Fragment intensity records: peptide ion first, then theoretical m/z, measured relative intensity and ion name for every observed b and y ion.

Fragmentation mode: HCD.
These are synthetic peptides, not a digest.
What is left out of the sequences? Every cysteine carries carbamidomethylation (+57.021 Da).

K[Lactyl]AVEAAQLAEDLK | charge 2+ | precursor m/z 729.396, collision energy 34
m_z 147.113 h 19 assignment y1; m_z 260.197 h 23 assignment y2; m_z 272.160 h 100 assignment b2; m_z 371.229 h 86 assignment b3; m_z 375.224 h 15 assignment y3; m_z 500.271 h 10 assignment b4; m_z 504.266 h 18 assignment y4; m_z 571.309 h 8 assignment b5; m_z 575.304 h 37 assignment y5; m_z 642.346 h 4 assignment b6
m_z 688.388 h 26 assignment y6; m_z 770.404 h 3 assignment b7; m_z 816.446 h 15 assignment y7; m_z 887.483 h 49 assignment y8; m_z 958.520 h 53 assignment y9; m_z 1087.563 h 76 assignment y10; m_z 1186.631 h 88 assignment y11; m_z 1257.668 h 33 assignment y12

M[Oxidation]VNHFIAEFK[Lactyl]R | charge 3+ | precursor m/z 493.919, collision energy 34
m_z 175.119 h 30 assignment y1; m_z 247.111 h 3 assignment b2; m_z 249.610 h 2 assignment b4++; m_z 261.655 h 3 assignment y3++; m_z 323.144 h 3 assignment b5++; m_z 361.154 h 6 assignment b3; m_z 375.235 h 14 assignment y2; m_z 498.213 h 20 assignment b4; m_z 522.303 h 45 assignment y3; m_z 553.260 h 7 assignment b9++
m_z 560.301 h 1 assignment y8++; m_z 645.281 h 21 assignment b5; m_z 651.346 h 42 assignment y4; m_z 722.383 h 100 assignment y5; m_z 758.365 h 6 assignment b6; m_z 829.403 h 4 assignment b7; m_z 835.467 h 25 assignment y6; m_z 982.536 h 12 assignment y7

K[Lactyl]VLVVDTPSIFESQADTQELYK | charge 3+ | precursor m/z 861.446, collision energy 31
m_z 147.113 h 64 assignment y1; m_z 300.192 h 78 assignment b2; m_z 310.176 h 60 assignment y2; m_z 363.723 h 3 assignment b6++; m_z 413.276 h 85 assignment b3; m_z 414.247 h 1 assignment b7++; m_z 423.260 h 22 assignment y3; m_z 506.290 h 5 assignment b9++; m_z 512.344 h 62 assignment b4; m_z 548.269 h 2 assignment y9++
m_z 552.303 h 41 assignment y4; m_z 562.832 h 2 assignment b10++; m_z 591.786 h 1 assignment y10++; m_z 611.413 h 26 assignment b5; m_z 636.366 h 5 assignment b11++; m_z 656.307 h 1 assignment y11++; m_z 680.361 h 13 assignment y5; m_z 726.440 h 27 assignment b6; m_z 744.403 h 16 assignment b13++; m_z 781.409 h 39 assignment y6
m_z 808.432 h 4 assignment b14++; m_z 827.487 h 64 assignment b7; m_z 878.425 h 6 assignment y15++; m_z 896.436 h 65 assignment y7; m_z 901.465 h 1 assignment b16++; m_z 924.540 h 1 assignment b8; m_z 967.473 h 100 assignment y8; m_z 1011.572 h 21 assignment b9; m_z 1095.532 h 19 assignment y9; m_z 1124.656 h 19 assignment b10
m_z 1182.564 h 65 assignment y10; m_z 1271.725 h 5 assignment b11; m_z 1311.606 h 25 assignment y11; m_z 1400.767 h 4 assignment b12; m_z 1458.675 h 23 assignment y12; m_z 1571.759 h 5 assignment y13; m_z 1658.791 h 3 assignment y14; m_z 1755.844 h 1 assignment y15

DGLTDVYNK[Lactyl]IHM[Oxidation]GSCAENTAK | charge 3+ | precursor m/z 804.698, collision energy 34
m_z 147.113 h 97 assignment y1; m_z 173.056 h 51 assignment b2; m_z 218.150 h 56 assignment y2; m_z 286.140 h 100 assignment b3; m_z 319.198 h 36 assignment y3; m_z 387.187 h 46 assignment b4; m_z 433.241 h 58 assignment y4; m_z 502.214 h 31 assignment b5

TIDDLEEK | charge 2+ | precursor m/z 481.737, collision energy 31
m_z 147.113 h 15 assignment y1; m_z 215.139 h 33 assignment b2; m_z 276.155 h 25 assignment y2; m_z 317.158 h 1 assignment y5++; m_z 330.166 h 4 assignment b3; m_z 405.198 h 11 assignment y3; m_z 431.214 h 3 assignment y7++; m_z 445.193 h 4 assignment b4; m_z 518.282 h 19 assignment y4; m_z 558.277 h 3 assignment b5
m_z 633.309 h 11 assignment y5; m_z 687.320 h 2 assignment b6; m_z 748.336 h 100 assignment y6; m_z 861.420 h 9 assignment y7

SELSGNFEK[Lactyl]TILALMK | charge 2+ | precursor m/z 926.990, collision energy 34
m_z 147.113 h 19 assignment y1; m_z 217.082 h 100 assignment b2; m_z 278.153 h 32 assignment y2; m_z 330.166 h 24 assignment b3; m_z 391.237 h 25 assignment y3; m_z 417.198 h 7 assignment b4; m_z 462.274 h 47 assignment y4; m_z 495.307 h 1 assignment y8++; m_z 575.359 h 37 assignment y5; m_z 588.262 h 3 assignment b6
m_z 633.362 h 3 assignment y10++; m_z 688.443 h 16 assignment y6; m_z 735.331 h 8 assignment b7; m_z 762.411 h 1 assignment y13++; m_z 789.490 h 37 assignment y7; m_z 818.953 h 1 assignment y14++; m_z 864.373 h 2 assignment b8; m_z 989.606 h 39 assignment y8; m_z 1118.649 h 42 assignment y9; m_z 1165.537 h 2 assignment b10
m_z 1265.717 h 29 assignment y10; m_z 1278.621 h 1 assignment b11; m_z 1379.760 h 11 assignment y11; m_z 1436.782 h 23 assignment y12; m_z 1523.814 h 23 assignment y13; m_z 1636.898 h 4 assignment y14

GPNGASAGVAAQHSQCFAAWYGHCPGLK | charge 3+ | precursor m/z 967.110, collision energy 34
m_z 147.113 h 18 assignment y1; m_z 155.081 h 20 assignment b2; m_z 260.197 h 13 assignment y2; m_z 269.124 h 21 assignment b3; m_z 317.218 h 12 assignment y3; m_z 326.146 h 26 assignment b4; m_z 397.183 h 8 assignment b5; m_z 414.271 h 100 assignment y4; m_z 484.215 h 6 assignment b6; m_z 555.252 h 13 assignment b7
m_z 574.302 h 47 assignment y5; m_z 711.342 h 17 assignment b9; m_z 711.361 h 17 assignment y6; m_z 768.382 h 35 assignment y7; m_z 782.379 h 11 assignment b10; m_z 891.398 h 8 assignment y15++; m_z 931.445 h 39 assignment y8; m_z 959.927 h 15 assignment y16++; m_z 1059.475 h 12 assignment y18++; m_z 1094.984 h 13 assignment b22++
m_z 1094.994 h 13 assignment y19++; m_z 1117.525 h 34 assignment y9; m_z 1118.534 h 29 assignment b13; m_z 1173.039 h 29 assignment y21++; m_z 1188.562 h 27 assignment y10; m_z 1252.073 h 27 assignment y23++; m_z 1259.599 h 20 assignment y11; m_z 1316.103 h 8 assignment y25++; m_z 1373.124 h 15 assignment y26++; m_z 1406.667 h 19 assignment y12
m_z 1566.698 h 14 assignment y13; m_z 1781.789 h 11 assignment y15; m_z 1782.798 h 18 assignment b19

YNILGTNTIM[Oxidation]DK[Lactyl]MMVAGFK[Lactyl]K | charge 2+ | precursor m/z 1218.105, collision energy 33
m_z 147.113 h 9 assignment y1; m_z 278.114 h 100 assignment b2; m_z 347.229 h 22 assignment y2; m_z 391.198 h 30 assignment b3; m_z 494.297 h 7 assignment y3; m_z 551.319 h 24 assignment y4; m_z 622.356 h 27 assignment y5; m_z 721.424 h 11 assignment y6; m_z 1445.684 h 8 assignment y11

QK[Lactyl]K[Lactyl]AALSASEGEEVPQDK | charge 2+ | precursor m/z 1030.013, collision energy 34
m_z 147.113 h 3 assignment y1; m_z 262.140 h 8 assignment y2; m_z 329.182 h 20 assignment b2; m_z 390.198 h 4 assignment y3; m_z 487.251 h 100 assignment y4; m_z 529.298 h 10 assignment b3; m_z 586.320 h 9 assignment y5; m_z 600.335 h 4 assignment b4; m_z 671.372 h 2 assignment b5; m_z 715.362 h 4 assignment y6
m_z 901.426 h 5 assignment y8; m_z 1117.501 h 6 assignment y10; m_z 1188.538 h 5 assignment y11; m_z 1275.570 h 13 assignment y12; m_z 1388.654 h 8 assignment y13; m_z 1459.691 h 7 assignment y14; m_z 1530.728 h 6 assignment y15

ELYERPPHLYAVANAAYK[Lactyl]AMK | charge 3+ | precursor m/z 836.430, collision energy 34
m_z 147.113 h 17 assignment y1; m_z 243.134 h 26 assignment b2; m_z 278.153 h 16 assignment y2; m_z 346.174 h 2 assignment b5++; m_z 349.190 h 25 assignment y3; m_z 394.701 h 14 assignment b6++; m_z 406.197 h 3 assignment b3; m_z 443.227 h 6 assignment b7++; m_z 511.756 h 100 assignment b8++; m_z 535.240 h 2 assignment b4
m_z 549.307 h 33 assignment y4; m_z 568.298 h 58 assignment b9++; m_z 569.800 h 4 assignment y10++; m_z 649.830 h 39 assignment b10++; m_z 685.349 h 49 assignment b11++; m_z 686.850 h 8 assignment y12++; m_z 691.341 h 33 assignment b5; m_z 712.370 h 25 assignment y5; m_z 734.883 h 11 assignment b12++; m_z 770.401 h 7 assignment b13++
m_z 783.407 h 24 assignment y6; m_z 788.394 h 4 assignment b6; m_z 827.423 h 8 assignment b14++; m_z 854.444 h 24 assignment y7; m_z 862.941 h 10 assignment b15++; m_z 885.446 h 2 assignment b7; m_z 898.460 h 9 assignment b16++; m_z 908.974 h 3 assignment y16++; m_z 968.487 h 33 assignment y8; m_z 979.992 h 3 assignment b17++
m_z 1022.505 h 53 assignment b8; m_z 1039.524 h 49 assignment y9; m_z 1051.546 h 2 assignment y18++; m_z 1115.568 h 2 assignment b19++; m_z 1133.078 h 8 assignment y19++; m_z 1135.589 h 12 assignment b9; m_z 1138.593 h 26 assignment y10; m_z 1209.630 h 24 assignment y11; m_z 1298.653 h 7 assignment b10; m_z 1369.690 h 3 assignment b11
m_z 1372.693 h 20 assignment y12; m_z 1468.758 h 3 assignment b12; m_z 1485.777 h 4 assignment y13; m_z 1958.976 h 1 assignment b17

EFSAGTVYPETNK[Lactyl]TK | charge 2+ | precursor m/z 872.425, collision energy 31
m_z 147.113 h 5 assignment y1; m_z 248.160 h 6 assignment y2; m_z 277.118 h 12 assignment b2; m_z 364.150 h 10 assignment b3; m_z 435.187 h 6 assignment b4; m_z 448.277 h 6 assignment y3; m_z 492.209 h 4 assignment b5; m_z 526.767 h 5 assignment y8++; m_z 562.320 h 7 assignment y4; m_z 593.257 h 2 assignment b6
m_z 663.367 h 12 assignment y5; m_z 692.325 h 3 assignment b7; m_z 792.410 h 7 assignment y6; m_z 889.463 h 100 assignment y7; m_z 1052.526 h 74 assignment y8; m_z 1081.484 h 1 assignment b10; m_z 1151.594 h 17 assignment y9; m_z 1182.531 h 1 assignment b11; m_z 1252.642 h 11 assignment y10; m_z 1309.663 h 18 assignment y11
m_z 1380.701 h 4 assignment y12; m_z 1467.733 h 3 assignment y13; m_z 1496.690 h 2 assignment b13

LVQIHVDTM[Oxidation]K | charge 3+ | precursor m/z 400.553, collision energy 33
m_z 147.113 h 100 assignment y1; m_z 213.160 h 33 assignment b2; m_z 294.148 h 26 assignment y2; m_z 341.218 h 17 assignment b3; m_z 373.679 h 64 assignment y6++; m_z 395.196 h 54 assignment y3; m_z 430.221 h 17 assignment y7++; m_z 510.223 h 61 assignment y4; m_z 527.273 h 15 assignment b9++; m_z 543.784 h 5 assignment y9++
m_z 609.291 h 56 assignment y5; m_z 746.350 h 70 assignment y6; m_z 859.434 h 23 assignment y7